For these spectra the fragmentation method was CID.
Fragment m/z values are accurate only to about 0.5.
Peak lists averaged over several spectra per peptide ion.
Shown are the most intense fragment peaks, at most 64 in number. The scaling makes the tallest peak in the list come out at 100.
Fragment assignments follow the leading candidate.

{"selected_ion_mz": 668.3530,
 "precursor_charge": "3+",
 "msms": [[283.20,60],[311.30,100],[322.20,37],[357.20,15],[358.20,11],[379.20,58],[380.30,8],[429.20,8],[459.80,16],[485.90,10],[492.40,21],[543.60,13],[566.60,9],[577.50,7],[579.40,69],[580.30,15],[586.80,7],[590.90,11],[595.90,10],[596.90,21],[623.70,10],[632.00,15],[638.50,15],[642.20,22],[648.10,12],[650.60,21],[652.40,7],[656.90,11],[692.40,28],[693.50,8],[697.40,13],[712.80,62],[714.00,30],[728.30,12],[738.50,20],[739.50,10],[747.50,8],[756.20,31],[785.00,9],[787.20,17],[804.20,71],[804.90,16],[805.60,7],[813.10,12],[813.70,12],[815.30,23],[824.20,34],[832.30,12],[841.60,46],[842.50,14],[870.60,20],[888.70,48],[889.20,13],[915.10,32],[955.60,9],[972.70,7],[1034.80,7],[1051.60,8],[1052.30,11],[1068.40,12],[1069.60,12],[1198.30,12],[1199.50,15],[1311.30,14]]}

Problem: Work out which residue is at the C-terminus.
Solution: Arginine, R.

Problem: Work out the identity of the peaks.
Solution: 322.20 y2 +FR, 379.20 y3 +G, 492.40 y4 +L, 579.40 y5 +S, 692.40 y6 +I, 805.60 y7 +L, 824.20 y15 2+, 888.70 y16 2+ +E, 357.20 b3 +NLE, 712.80 b13 2+, 756.20 b14 2+ +S, 813.10 b15 2+ +L, 841.60 b16 2+ +G, 915.10 b17 2+ +F, 652.40 b6-H2O, 590.90 b11-H2O 2+, 747.50 b14-H2O 2+, 804.20 b15-H2O 2+, 380.30 y3 13C, 580.30 y5 13C, 693.50 y6 13C

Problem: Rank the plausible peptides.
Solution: NLEPDTSIVNDLISLGFR (high, 99%)